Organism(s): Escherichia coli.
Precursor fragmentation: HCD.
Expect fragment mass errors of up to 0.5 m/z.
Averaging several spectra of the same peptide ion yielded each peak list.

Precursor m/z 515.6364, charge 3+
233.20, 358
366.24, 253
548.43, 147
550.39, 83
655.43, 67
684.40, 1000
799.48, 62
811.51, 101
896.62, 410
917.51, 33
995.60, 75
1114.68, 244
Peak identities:
a5+	550.39
y6+	684.40
y8+	896.62
y10+	1114.68
Top hit: AVIFFAVLHSAITR, toss-up